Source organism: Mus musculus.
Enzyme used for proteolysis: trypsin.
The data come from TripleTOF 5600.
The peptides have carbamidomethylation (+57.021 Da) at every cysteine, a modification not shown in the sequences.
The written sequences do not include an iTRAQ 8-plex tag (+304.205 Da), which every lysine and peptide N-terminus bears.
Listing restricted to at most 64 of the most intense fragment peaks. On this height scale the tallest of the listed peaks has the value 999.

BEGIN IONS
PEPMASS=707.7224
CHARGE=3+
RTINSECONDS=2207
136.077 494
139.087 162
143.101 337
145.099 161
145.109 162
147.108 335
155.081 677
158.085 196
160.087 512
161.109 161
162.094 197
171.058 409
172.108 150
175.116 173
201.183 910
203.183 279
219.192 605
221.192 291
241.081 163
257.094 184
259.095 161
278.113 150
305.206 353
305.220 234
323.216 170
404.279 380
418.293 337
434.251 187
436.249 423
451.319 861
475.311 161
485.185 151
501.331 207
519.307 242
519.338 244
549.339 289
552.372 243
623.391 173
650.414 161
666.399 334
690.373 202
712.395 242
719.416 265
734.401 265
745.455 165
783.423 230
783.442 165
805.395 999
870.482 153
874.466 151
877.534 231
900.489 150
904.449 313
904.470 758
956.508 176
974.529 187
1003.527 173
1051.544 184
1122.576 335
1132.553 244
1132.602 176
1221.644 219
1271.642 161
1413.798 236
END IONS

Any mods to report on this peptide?
Nope.

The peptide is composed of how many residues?
Number of residues: 14.

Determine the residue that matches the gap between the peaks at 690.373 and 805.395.
The distance between the peaks is 115.022, which fits the residue mass of aspartate (D), 115.027.

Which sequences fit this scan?
VDGNDVFAVYNATK
Confidence: secure, 99%

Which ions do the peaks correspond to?
ion	m/z
imm(Y)	136.077
b(1)	404.279
y(1)	451.319
b(2)	519.307
y(2)	552.372
b(4)	690.373
b(5)	805.395
b(6)	904.470
b(7)	1051.544
b(8)	1122.576
b(9)	1221.644

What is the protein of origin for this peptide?
2-oxoisovalerate dehydrogenase subunit alpha, mitochondrial (Bckdha, P50136), residues 295 to 308.

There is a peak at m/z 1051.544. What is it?
For m/z 1051.544, the assignment is b(7): the first 7 residues (VDGNDVF), charge 1+.

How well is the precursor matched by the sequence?
The calculated value is m/z 707.7194, and the resulting error is +4.3 ppm.

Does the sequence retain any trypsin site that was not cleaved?
Count: 0.